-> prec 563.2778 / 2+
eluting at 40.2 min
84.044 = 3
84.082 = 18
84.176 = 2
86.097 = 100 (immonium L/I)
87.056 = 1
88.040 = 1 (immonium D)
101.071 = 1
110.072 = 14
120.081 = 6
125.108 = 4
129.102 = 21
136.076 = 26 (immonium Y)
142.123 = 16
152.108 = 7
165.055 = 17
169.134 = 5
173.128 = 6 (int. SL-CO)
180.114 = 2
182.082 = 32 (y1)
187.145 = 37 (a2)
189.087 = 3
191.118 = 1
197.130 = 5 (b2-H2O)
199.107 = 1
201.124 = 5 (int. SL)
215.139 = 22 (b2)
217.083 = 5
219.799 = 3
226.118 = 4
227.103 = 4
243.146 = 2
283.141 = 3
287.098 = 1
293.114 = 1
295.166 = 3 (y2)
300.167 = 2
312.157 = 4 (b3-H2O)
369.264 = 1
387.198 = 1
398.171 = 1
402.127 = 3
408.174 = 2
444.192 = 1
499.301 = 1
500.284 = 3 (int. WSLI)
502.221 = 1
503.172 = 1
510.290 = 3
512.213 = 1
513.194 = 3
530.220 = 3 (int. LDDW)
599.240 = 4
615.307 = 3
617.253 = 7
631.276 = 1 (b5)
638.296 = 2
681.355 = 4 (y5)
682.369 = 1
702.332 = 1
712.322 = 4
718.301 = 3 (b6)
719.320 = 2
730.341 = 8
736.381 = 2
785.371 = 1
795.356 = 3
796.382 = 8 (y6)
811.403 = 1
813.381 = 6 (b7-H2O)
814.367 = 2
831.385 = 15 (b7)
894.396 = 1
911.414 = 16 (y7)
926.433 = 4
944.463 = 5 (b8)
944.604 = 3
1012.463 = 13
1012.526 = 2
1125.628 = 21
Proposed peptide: TLDDWSLIY
Confidence in the match: very high, 99%
Modified residues: none | Chemical formula: C53H76N10O17 | Calculated mass: 1124.5390 Da | Intensity explained: 55% | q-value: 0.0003 | Residues the ladder does not order: T1-L2

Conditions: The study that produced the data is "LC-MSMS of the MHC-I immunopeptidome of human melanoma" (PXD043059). In terms of species, the sample is from Homo sapiens. The experiment did not involve protease digestion of the sample. Acquisition instrument: orbitrap.